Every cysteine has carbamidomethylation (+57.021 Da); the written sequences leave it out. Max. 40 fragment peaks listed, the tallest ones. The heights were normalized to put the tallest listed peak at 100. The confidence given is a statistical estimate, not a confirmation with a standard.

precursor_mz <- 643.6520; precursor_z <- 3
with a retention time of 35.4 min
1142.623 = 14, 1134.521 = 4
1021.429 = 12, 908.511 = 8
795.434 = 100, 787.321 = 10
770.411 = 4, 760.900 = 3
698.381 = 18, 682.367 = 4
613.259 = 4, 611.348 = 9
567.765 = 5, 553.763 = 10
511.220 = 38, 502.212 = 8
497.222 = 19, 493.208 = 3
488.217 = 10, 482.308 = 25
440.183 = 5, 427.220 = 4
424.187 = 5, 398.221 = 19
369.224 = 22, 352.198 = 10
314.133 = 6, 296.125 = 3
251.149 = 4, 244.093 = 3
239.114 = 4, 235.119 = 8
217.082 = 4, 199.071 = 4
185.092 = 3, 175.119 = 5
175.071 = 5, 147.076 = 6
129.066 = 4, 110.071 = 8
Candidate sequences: {"SSSEASHTPHLPSELPPR": 0.99}
Modifications: none
Chemical formula: C82H129N25O29
Monoisotopic mass: 1927.9388 Da
Explained intensity: 85%
Backbone bonds with an ion: 9 of 17
Protein's organism: Homo sapiens
Measured neutral mass: 1927.934 Da
Peak identities:
795.434	y7
511.220	b10^2
482.308	y4
369.224	y3
398.221	y7^2
698.381	y6
1142.623	y10
1021.429	b10
352.198	y3-NH3
787.321	b8
611.348	y5
110.071	imm. H
502.212	b10-H2O^2
908.511	y8
235.119	internal PH
147.076	a2
314.133	internal PSE
567.765	b11^2
175.071	b2
175.119	y1
217.082	internal SE
251.149	internal HL
1134.521	b11
239.114	internal HT
427.220	internal LPSE
199.071	internal SE-H2O
296.125	internal PSE-H2O
244.093	b3-H2O
760.900	y14-H2O^2
185.092	internal PS

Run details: The sample analysed here came from Homo sapiens. Method used for fragmentation: HCD.